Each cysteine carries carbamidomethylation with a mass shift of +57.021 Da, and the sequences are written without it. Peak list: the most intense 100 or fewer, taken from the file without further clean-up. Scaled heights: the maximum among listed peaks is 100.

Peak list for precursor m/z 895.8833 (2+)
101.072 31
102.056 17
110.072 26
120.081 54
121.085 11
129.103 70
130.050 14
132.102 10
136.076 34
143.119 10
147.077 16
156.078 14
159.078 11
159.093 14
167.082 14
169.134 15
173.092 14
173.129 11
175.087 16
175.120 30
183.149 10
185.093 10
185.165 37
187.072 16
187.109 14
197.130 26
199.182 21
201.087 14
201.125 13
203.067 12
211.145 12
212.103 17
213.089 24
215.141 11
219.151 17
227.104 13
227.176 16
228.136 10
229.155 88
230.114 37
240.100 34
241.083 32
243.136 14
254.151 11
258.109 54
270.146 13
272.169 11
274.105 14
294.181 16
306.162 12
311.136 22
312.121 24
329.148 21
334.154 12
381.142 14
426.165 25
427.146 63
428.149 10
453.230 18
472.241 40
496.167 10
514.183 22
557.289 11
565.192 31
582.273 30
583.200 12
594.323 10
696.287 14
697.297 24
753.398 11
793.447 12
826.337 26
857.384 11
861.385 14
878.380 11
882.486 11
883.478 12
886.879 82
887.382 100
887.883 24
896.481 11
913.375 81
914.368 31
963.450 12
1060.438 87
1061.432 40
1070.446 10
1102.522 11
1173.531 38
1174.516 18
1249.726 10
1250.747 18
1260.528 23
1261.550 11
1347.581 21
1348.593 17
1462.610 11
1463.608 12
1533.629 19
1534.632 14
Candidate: QEADSSLFSEDEMFR
Probability: 99%
Formula: C75H111N19O30S; Explained intensity: 55%; Precursor neutral mass: 1789.752 Da
Matched peaks:
prec-17^2 887.38
y8 1060.44
prec-18^2 886.88
y7 913.38
b4-17 427.15
imm(F) 120.08
b2 258.11
y8+i 1061.43
y9 1173.53
a2 230.11
b2-18 240.10
b2-17 241.08
a1 101.07
y1 175.12
y4 582.27
y6 826.34
b4-18 426.17
prec-17^2+i 887.88
b3-17 312.12
y5 697.30
b5-17 514.18
b3-18 311.14
y11 1347.58
b3 329.15
y13 1533.63
y3 453.23
imm(E) 102.06
y11+i 1348.59
internal AD 187.07
y13+i 1534.63
internal EA-28 173.09
internal ADS 274.11
internal EA 201.09
internal SL 201.13
y12+i 1463.61
internal DS 203.07
b8 878.38
y12 1462.61
internal SL-28 173.13
internal AD-28 159.08
imm(F)+i 121.09
b4-17+i 428.15

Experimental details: The specimen is from Marchantia polymorpha. The peptides come from proteins digested with trypsin. Mass spectrometer: Q Exactive. Fragmentation method: HCD.